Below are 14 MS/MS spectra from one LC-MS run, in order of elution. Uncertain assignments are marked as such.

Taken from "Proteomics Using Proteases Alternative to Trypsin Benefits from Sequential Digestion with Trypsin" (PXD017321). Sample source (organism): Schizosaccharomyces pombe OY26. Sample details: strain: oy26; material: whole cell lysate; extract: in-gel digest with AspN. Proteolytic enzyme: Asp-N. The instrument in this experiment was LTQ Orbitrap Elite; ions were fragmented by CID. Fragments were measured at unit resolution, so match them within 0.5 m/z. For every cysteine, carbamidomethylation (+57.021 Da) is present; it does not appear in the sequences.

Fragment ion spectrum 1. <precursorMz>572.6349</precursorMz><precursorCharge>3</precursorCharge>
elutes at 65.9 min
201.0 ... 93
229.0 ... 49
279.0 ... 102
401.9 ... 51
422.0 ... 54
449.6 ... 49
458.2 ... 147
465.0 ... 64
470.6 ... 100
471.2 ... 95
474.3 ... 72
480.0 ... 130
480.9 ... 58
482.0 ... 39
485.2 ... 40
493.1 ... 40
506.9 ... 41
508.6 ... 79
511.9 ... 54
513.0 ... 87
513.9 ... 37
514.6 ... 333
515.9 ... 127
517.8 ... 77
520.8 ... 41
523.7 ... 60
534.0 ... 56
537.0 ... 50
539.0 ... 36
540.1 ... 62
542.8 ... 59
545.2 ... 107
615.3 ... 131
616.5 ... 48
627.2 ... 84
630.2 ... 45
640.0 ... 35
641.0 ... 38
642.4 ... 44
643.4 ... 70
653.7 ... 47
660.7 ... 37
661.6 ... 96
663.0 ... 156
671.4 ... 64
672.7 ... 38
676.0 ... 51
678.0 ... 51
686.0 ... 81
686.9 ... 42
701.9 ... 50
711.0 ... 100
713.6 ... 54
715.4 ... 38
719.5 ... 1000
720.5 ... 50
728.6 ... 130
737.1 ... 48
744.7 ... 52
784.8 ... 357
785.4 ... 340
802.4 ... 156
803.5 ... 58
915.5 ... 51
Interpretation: DLVRHVGKAYNALME
Certainty: 0.95
Runners-up: n/a
Peak assignments: 279.0 is y_2 | 470.6 is y_8^2+ | 229.0 is b_2 | 627.2 is b_11^2+ | 663.0 is b_12^2+ | 719.5 is b_13^2+ | 784.8 is b_14^2+ | 686.0 is y_12-H2O^2+ | 201.0 is a_2 | 480.0 is b_9-H2O^2+ or b_13^3+

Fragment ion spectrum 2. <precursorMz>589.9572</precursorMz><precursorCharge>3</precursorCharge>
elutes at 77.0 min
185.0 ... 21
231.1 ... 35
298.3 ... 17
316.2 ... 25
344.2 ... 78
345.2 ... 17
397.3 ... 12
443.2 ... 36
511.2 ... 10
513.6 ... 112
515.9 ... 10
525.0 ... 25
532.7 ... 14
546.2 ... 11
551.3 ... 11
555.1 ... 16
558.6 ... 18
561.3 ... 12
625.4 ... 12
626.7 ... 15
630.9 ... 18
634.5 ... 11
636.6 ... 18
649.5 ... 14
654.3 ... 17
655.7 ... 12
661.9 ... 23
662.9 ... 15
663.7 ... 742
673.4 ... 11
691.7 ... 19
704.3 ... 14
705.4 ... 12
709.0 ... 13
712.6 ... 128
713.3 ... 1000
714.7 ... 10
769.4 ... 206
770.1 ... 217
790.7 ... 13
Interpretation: unknown

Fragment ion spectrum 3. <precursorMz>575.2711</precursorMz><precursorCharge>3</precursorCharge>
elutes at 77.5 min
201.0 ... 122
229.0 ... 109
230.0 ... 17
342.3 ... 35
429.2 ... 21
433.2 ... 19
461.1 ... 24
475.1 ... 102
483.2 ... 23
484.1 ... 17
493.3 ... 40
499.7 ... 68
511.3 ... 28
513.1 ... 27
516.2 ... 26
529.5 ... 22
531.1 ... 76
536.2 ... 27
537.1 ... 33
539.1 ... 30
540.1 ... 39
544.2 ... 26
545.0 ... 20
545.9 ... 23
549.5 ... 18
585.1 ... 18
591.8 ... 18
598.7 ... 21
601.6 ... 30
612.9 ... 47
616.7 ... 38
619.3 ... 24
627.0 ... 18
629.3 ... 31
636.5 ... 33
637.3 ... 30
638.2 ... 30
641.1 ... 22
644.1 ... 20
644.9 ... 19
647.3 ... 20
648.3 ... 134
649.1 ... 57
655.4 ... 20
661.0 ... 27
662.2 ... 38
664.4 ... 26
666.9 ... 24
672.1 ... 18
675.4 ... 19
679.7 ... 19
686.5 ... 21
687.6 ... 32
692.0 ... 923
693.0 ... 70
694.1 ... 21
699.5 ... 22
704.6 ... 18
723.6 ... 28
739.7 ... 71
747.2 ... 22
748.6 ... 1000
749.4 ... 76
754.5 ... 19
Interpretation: DLLSACVYPKEYEH
Certainty: 0.90
Runners-up: n/a
Peak assignments: 648.3 is y_10^2+ | 692.0 is y_11^2+ | 748.6 is y_12^2+ | 229.0 is b_2 | 342.3 is b_3 | 429.2 is b_4 | 201.0 is a_2

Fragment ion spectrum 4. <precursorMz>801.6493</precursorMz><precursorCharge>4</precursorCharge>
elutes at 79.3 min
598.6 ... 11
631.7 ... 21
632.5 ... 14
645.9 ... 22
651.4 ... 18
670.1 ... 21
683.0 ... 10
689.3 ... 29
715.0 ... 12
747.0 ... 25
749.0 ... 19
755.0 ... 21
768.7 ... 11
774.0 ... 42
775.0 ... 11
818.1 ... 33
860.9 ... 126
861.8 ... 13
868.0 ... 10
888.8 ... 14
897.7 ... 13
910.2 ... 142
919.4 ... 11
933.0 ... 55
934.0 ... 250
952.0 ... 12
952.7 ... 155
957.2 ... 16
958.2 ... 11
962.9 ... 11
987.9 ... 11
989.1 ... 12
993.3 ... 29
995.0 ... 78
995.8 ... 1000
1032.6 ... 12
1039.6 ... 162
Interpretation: DLPAETRRRYVHTVVVGGGPTGMEFAGEMA
Certainty: 0.75
Runners-up: n/a
Peak assignments: 860.9 is b_24^3+

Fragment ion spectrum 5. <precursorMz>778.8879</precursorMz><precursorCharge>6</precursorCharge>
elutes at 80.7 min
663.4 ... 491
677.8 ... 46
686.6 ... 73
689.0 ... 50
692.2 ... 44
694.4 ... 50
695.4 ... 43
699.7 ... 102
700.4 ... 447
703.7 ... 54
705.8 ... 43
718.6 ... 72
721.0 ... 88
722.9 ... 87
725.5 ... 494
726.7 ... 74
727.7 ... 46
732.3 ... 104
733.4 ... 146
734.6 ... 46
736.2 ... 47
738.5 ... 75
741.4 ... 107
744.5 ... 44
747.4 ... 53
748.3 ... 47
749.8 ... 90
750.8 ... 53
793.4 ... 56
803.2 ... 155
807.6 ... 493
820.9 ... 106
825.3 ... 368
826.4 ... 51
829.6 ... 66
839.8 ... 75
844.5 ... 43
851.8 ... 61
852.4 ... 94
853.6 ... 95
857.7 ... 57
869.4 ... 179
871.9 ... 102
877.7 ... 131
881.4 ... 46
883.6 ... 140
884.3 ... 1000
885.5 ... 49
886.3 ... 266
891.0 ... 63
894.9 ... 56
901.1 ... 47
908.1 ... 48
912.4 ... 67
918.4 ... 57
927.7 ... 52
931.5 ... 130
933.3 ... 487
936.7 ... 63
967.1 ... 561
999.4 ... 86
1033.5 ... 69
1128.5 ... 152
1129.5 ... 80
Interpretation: no confident match

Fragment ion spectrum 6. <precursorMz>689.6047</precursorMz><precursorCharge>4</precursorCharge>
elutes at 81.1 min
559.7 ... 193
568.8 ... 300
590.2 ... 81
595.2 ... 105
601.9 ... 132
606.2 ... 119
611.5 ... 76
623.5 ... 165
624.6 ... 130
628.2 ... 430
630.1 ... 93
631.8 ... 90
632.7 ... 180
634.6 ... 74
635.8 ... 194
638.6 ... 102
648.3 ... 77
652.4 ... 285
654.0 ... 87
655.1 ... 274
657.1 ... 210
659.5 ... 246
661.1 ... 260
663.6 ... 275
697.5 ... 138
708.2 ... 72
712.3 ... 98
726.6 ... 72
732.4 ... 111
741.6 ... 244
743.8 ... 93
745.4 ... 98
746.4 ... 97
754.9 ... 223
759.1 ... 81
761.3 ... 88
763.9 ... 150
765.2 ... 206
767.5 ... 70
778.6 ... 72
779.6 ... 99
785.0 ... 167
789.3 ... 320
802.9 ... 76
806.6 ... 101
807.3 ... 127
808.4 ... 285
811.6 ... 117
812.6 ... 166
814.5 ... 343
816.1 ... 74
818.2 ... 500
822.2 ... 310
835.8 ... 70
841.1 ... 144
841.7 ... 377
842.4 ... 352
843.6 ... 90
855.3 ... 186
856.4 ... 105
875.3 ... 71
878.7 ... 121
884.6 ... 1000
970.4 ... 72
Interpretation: no reliable match

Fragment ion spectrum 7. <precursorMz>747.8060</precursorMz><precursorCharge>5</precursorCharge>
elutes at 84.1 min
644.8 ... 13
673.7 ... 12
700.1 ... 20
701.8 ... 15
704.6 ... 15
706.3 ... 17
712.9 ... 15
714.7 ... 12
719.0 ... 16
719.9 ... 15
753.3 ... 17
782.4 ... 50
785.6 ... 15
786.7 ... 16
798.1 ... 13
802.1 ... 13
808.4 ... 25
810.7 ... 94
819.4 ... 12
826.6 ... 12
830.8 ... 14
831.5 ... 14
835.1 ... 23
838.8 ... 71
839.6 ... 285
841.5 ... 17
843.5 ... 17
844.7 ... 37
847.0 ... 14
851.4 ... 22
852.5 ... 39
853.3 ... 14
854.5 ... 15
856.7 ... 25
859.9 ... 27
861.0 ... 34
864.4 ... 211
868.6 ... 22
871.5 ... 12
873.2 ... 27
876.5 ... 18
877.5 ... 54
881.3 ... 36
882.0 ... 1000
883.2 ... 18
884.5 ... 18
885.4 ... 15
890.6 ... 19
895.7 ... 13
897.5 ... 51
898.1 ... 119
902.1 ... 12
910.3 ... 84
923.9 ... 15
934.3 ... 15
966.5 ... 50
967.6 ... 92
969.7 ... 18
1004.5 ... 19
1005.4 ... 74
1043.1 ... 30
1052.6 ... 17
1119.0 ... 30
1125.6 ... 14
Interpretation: VLAVDLLNPSHESEMRKHKLKQLVQGPRSFFM
Certainty: 0.90
Runners-up: n/a
Peak assignments: nothing assigned

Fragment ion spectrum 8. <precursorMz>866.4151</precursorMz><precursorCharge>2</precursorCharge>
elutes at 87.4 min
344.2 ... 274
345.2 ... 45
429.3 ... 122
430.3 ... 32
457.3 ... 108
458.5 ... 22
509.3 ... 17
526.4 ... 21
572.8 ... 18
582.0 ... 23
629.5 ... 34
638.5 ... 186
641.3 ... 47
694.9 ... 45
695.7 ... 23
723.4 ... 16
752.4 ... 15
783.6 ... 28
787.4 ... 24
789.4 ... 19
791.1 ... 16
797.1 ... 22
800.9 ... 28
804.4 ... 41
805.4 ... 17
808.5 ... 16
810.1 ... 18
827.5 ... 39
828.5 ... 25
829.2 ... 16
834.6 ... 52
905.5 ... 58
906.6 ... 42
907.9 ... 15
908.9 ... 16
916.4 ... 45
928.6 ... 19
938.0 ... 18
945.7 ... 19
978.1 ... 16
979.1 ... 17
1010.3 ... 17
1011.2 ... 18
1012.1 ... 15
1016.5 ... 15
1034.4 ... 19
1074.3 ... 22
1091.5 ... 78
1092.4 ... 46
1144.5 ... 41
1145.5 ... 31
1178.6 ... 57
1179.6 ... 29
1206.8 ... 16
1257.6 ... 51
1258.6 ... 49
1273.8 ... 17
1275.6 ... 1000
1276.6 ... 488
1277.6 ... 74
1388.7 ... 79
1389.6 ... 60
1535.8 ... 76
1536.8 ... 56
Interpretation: unassigned

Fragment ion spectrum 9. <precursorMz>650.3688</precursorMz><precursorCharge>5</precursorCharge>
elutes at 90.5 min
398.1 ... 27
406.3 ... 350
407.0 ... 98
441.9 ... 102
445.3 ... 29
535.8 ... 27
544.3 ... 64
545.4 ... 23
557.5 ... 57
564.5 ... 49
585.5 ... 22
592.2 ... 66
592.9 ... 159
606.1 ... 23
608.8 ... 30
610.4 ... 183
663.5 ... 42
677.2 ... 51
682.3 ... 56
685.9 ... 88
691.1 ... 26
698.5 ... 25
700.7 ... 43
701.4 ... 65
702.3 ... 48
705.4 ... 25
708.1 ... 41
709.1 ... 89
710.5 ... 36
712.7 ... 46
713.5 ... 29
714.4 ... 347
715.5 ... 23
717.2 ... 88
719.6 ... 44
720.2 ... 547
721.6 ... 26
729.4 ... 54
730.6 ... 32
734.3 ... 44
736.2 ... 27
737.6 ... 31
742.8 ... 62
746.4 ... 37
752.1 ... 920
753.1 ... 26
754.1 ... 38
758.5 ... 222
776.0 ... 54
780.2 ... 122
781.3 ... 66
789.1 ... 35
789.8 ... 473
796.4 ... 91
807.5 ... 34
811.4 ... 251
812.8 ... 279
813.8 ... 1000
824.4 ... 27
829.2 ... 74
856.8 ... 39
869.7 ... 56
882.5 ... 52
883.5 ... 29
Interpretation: no peptide assigned

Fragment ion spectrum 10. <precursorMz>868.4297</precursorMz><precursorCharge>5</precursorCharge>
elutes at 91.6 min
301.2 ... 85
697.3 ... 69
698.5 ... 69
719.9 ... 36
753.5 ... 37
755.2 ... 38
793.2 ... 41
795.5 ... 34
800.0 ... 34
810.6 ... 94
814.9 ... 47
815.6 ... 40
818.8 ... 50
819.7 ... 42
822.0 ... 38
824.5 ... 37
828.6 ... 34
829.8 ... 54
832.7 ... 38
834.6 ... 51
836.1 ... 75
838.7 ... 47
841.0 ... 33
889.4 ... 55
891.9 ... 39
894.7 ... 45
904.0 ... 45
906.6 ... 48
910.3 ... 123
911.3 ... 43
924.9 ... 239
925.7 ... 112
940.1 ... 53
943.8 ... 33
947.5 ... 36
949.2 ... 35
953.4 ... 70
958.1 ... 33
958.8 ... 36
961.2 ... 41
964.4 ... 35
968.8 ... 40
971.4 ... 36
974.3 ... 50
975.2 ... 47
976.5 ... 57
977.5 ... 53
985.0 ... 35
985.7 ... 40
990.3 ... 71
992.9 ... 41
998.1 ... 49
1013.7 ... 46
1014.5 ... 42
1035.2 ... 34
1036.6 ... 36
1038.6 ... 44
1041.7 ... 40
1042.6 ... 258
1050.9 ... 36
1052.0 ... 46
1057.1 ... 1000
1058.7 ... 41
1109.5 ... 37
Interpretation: no peptide assigned

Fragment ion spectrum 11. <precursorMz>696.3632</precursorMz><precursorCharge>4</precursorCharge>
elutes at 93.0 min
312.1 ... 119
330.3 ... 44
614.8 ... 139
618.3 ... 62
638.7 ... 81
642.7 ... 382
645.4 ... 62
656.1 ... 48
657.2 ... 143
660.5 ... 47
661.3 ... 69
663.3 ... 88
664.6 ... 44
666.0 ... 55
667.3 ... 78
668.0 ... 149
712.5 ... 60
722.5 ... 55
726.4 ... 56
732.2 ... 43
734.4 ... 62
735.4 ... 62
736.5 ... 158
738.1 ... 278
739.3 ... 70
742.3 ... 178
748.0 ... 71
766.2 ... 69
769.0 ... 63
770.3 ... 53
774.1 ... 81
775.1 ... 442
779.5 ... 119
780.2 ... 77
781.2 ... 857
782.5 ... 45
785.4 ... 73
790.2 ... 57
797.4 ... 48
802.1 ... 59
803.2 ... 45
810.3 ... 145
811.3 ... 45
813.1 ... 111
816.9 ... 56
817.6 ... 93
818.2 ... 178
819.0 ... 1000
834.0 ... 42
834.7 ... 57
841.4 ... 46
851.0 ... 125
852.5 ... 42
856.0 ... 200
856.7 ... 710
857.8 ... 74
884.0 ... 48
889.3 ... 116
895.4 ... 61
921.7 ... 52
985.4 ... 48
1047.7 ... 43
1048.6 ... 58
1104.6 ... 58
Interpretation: DTLIELEKKYQQKWQEEKAFEV
Certainty: 0.95
Runners-up: n/a
Peak assignments: 722.5 is y_6 | 856.7 is y_13^2+ | 657.2 is y_15^3+ | 738.1 is y_17^3+ | 781.2 is y_18^3+ | 330.3 is b_3 | 889.3 is b_21^3+ | 312.1 is b_3-H2O | 736.5 is b_12-H2O^2+ | 775.1 is y_12^2+ or y_18-H2O^3+

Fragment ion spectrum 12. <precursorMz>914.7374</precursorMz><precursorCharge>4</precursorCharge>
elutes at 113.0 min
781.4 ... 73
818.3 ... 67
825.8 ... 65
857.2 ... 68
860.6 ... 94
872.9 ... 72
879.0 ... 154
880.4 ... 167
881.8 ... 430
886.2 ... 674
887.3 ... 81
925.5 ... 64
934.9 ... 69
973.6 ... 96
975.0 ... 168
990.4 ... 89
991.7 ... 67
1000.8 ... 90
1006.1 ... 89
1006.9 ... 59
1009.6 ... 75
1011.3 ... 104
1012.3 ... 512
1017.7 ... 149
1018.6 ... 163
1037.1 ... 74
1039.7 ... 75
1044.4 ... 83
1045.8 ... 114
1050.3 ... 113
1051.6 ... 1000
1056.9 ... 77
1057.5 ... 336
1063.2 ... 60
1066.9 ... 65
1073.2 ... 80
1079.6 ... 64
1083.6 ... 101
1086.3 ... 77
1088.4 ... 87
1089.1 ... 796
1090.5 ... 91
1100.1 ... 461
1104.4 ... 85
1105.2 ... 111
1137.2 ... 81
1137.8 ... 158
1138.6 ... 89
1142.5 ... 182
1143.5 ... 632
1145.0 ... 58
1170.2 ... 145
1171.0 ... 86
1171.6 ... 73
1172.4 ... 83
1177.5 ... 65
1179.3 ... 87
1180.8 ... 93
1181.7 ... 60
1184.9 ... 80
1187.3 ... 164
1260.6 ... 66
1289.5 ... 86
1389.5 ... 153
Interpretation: DNYLTQLTLRVPSLARTLTQSFGAEVRHQQNV
Certainty: 0.90
Runners-up: n/a
Peak assignments: 781.4 is y_6 | 880.4 is y_7 | 1009.6 is y_8 | 1137.8 is y_10 | 1170.2 is y_21^2+ | 1143.5 is b_20^2+ | 1044.4 is b_9-H2O

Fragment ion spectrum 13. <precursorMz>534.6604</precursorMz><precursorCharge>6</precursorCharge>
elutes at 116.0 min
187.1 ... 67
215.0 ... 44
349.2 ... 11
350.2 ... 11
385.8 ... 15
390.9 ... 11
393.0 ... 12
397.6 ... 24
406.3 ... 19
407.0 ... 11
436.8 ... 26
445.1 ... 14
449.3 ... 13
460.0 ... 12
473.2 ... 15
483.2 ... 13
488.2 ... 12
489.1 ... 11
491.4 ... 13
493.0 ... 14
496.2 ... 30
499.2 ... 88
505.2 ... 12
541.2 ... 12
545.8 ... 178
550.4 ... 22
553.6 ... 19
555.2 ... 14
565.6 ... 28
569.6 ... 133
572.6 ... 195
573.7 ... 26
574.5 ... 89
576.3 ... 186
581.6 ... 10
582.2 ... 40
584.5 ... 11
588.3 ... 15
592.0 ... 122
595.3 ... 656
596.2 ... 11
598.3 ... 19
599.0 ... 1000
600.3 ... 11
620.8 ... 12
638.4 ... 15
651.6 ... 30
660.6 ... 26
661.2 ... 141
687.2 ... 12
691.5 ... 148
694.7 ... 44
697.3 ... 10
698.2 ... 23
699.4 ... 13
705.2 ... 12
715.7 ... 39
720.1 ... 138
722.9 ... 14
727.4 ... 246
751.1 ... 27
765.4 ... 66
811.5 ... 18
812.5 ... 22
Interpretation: DVINTRIVNPTGELLKIVKDVDKLLLKR
Certainty: 0.90
Runners-up: n/a
Peak assignments: 550.4 is y_9^2+ | 599.0 is y_15^3+ | 694.7 is y_18^3+ | 215.0 is b_2 | 812.5 is b_7 | 187.1 is a_2

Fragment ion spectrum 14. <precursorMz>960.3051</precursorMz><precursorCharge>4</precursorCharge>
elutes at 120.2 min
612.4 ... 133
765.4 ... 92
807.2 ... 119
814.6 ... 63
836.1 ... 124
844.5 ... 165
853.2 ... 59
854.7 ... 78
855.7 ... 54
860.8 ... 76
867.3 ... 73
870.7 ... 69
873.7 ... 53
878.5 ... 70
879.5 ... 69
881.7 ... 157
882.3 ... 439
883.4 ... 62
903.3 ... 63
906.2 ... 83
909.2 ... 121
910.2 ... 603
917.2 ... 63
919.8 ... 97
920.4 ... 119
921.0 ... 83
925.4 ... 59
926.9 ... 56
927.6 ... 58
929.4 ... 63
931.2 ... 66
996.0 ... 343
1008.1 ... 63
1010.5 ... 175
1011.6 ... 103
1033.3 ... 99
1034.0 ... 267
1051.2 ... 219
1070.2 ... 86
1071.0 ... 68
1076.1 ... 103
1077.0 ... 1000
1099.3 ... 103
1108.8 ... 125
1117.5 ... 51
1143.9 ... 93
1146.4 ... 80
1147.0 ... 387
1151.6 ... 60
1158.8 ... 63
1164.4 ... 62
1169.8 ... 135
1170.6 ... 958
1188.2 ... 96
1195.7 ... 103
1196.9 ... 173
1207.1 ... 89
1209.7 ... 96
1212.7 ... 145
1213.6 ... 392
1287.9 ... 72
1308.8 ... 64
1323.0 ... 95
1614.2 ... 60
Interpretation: DVTEVGKASIETAIKKFGKLDSVILNAGVLEPIAKIA
Certainty: 0.90
Runners-up: n/a
Peak assignments: 612.4 is y_6 | 1010.5 is y_10 | 1195.7 is y_12 | 1308.8 is y_13 | 1099.3 is y_32^3+ | 836.1 is b_16^2+ | 1209.7 is b_23^2+ | 844.5 is b_24^3+ | 882.3 is b_25^3+ | 996.0 is b_29^3+ | 1033.3 is b_30^3+ | 1614.2 is b_31^2+ | 1108.8 is b_32^3+ | 1213.6 is b_12-NH3 | 1212.7 is y_23^2+ or b_35^3+ | 1011.6 is y_10 isotope